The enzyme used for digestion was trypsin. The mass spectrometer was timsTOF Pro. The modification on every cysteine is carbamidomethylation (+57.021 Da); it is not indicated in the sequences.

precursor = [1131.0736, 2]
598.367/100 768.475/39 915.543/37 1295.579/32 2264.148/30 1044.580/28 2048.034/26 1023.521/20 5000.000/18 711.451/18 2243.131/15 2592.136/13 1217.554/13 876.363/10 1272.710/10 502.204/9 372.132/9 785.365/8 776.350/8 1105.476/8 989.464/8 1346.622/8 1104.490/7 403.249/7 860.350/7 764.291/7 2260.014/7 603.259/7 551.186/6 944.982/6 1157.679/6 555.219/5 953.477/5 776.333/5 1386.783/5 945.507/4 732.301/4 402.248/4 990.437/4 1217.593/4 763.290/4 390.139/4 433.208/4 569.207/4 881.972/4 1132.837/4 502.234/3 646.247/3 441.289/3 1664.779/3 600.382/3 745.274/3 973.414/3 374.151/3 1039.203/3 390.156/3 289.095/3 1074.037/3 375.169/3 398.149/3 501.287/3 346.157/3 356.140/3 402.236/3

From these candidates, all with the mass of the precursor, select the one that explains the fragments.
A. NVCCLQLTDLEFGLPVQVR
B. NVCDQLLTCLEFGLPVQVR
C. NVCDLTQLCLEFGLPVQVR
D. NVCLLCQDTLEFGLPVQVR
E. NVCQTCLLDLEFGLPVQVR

It is E, NVCQTCLLDLEFGLPVQVR.

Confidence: firm
Labelled peaks: 289.095 is internal-CQ | 346.157 is a3 | 356.140 is b3-H2O | 374.151 is b3 | 375.169 is internal-TCL | 402.248 is y3 | 502.204 is b4 | 502.234 is internal-CLLD | 598.367 is y5 | 603.259 is b5 | 711.451 is y6 | 745.274 is b6-H2O | 763.290 is b6 | 768.475 is y7 | 876.363 is b7 | 915.543 is y8 | 989.464 is b8 | 1044.580 is y9 | 1074.037 is y18^2 | 1104.490 is b9 | 1157.679 is y10 | 1217.554 is b10 | 1272.710 is y11 | 1346.622 is b11 | 2048.034 is y17